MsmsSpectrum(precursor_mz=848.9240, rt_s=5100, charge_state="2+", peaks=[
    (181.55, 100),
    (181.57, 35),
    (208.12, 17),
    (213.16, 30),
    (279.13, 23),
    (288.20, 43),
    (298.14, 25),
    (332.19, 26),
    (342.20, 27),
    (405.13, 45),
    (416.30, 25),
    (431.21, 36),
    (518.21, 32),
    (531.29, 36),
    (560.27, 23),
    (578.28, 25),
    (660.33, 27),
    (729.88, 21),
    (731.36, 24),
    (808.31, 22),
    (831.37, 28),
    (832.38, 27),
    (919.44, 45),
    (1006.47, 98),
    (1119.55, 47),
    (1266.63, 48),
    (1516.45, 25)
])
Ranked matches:
* TSEIFLSSTAEGADLR (99%)
Theoretical neutral mass: 1695.8315 Da
Matched intensity: 47%
Backbone bonds with an ion: 8 of 15
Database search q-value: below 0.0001
Stretches of unproven order: T1-I4, S8-T9, G12-D14, L15-R16
Peak annotations:
288.20: y2
431.21: b4
531.29: y5
560.27: b5-H2O
578.28: b5
660.33: y6
731.36: y7
919.44: y9
1006.47: y10
1119.55: y11
1266.63: y12

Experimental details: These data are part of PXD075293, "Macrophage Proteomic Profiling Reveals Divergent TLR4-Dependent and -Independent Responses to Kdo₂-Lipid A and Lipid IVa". The sample analysed here came from Mus musculus. Experimental condition: strain: immortalized bone-marrow-derived macrophages (iBMDM); material: cells; genotype: wild type; treatment: Pam3CSK4 priming then transfected Kdo2-lipid A (double stimulation); time: 6 h priming then 24 h transfection. The peptides result from digestion with trypsin. The instrument was LTQ Orbitrap Elite, and the fragmentation method was HCD.